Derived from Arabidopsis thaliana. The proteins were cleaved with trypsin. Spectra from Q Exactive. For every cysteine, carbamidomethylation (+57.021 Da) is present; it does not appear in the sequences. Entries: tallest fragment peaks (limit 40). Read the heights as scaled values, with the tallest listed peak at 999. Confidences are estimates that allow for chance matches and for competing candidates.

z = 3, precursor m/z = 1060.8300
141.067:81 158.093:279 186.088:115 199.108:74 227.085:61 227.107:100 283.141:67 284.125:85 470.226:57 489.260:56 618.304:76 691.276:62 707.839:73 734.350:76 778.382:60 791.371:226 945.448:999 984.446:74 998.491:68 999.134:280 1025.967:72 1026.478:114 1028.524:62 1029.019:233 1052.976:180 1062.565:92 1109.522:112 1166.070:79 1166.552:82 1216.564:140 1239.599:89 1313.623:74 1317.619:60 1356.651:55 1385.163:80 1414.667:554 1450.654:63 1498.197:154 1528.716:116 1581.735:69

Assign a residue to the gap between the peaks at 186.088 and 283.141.
The gap comes to 97.053. The residue that fits is proline (P), residue mass 97.053.

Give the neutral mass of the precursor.
3179.468 Da, the result of (m/z minus 1.00728) times 3.

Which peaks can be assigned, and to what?
| m/z | ion |
|---|---|
| 489.26 | y3 +QWR |
| 618.30 | y4 +E |
| 945.45 | y7 +PTE |
| 1216.56 | y10 +GVD |
| 1317.62 | y11 +T |
| 1414.67 | y12 +P |
| 707.84 | y12++ |
| 1528.72 | y13 +N |
| 984.45 | y17++ |
| 1052.98 | y18++ +H |
| 1109.52 | y19++ +L |
| 1166.07 | y20++ +L |
| 1239.60 | y21++ +F |
| 1356.65 | y23++ +SF |
| 1385.16 | y24++ +G |
| 1498.20 | y26++ +PE |
| 999.13 | y26+++ |
| 186.09 | b2 +NA |
| 283.14 | b3 +P |
| 158.09 | a2 |
| 199.11 | int PT |
| 284.13 | int PEG |
| 470.23 | int PTGVD |

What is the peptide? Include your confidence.
NAPEGSFFLLHACAHNPTGVDPTEEQWR, probability 0.99